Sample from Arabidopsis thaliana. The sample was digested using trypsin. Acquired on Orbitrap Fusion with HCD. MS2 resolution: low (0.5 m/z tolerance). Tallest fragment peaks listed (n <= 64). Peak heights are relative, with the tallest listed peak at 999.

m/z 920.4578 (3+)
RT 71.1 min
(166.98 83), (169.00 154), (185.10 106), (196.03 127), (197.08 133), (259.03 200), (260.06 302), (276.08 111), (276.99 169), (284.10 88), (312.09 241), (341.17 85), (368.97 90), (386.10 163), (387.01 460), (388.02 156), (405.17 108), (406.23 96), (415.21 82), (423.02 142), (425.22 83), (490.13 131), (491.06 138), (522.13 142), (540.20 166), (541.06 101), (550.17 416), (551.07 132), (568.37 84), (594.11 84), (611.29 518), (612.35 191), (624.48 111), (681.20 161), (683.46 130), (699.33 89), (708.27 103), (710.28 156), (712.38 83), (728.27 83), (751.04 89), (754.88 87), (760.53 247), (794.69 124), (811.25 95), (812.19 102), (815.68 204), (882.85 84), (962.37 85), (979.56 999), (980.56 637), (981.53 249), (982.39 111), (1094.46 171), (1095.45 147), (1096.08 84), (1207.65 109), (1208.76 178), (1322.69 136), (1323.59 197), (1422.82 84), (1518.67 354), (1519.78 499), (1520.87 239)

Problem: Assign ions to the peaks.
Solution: y3 386.10, y5 611.29, y6 710.28, y7 811.25, y9 979.56, y10 1094.46, y11 1207.65, y12 1322.69, y14 1518.67, b2 276.99, b3 405.17, b6 812.19, b2-H2O 259.03, b3-H2O 387.01, b5-H2O 681.20, y5 iso1 612.35, y9 iso1 980.56, y10 iso1 1095.45

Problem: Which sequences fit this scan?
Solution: EM[+15.9949]QYMIAVMQPVDIDPATVPKPNR
How sure: confident, 99%
Other possibilities: none found

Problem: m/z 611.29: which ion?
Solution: The peak at m/z 611.29 is y5: the last 5 residues (PKPNR), charge 1+.

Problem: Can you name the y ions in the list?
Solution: y3, y5, y6, y7, y9, y10, y11, y12 and y14.

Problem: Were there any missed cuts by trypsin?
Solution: Zero missed sites.